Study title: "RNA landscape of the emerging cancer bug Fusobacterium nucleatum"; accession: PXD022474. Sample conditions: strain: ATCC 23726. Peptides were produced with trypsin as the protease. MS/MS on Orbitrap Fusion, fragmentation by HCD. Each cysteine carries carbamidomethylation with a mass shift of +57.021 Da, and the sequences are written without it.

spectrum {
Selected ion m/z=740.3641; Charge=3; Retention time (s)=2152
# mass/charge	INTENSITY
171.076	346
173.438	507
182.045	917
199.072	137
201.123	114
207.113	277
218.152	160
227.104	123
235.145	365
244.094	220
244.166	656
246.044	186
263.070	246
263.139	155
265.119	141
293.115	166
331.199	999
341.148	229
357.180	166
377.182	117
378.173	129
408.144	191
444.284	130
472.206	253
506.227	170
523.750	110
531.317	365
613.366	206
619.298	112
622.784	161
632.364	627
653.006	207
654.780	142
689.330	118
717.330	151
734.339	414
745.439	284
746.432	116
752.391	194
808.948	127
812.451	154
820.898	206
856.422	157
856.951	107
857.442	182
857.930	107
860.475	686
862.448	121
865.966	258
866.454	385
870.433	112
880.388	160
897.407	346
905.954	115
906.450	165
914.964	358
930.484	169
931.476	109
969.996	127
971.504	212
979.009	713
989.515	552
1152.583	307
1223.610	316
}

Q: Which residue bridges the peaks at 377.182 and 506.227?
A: Between the peaks lies a gap of 129.045, matching glutamate (E), for which the residue mass is 129.043.

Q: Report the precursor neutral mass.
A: A neutral mass of 2218.070 Da follows from (m/z − 1.00728) × 3.

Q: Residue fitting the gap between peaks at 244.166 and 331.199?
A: The gap amounts to 87.033; the matching residue is serine (S) at residue mass 87.032.

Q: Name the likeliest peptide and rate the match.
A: YVNELDYVAYEDLTSISPK
How sure: almost certain, 99%

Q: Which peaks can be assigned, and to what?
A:
244.166  y2
331.199  y3
444.284  y4
531.317  y5
632.364  y6
745.439  y7
860.475  y8
989.515  y9
1152.583  y10
1223.610  y11
857.442  y15^2+
263.139  b2
377.182  b3
506.227  b4
734.339  b6
897.407  b7
971.504  y9-H2O
880.388  b7-NH3
235.145  a2
201.123  int. SI
244.094  int. NE
265.119  int. YE-CO
293.115  int. YE
357.180  int. NEL
408.144  int. YED
472.206  int. NELD

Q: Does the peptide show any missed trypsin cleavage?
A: There are none.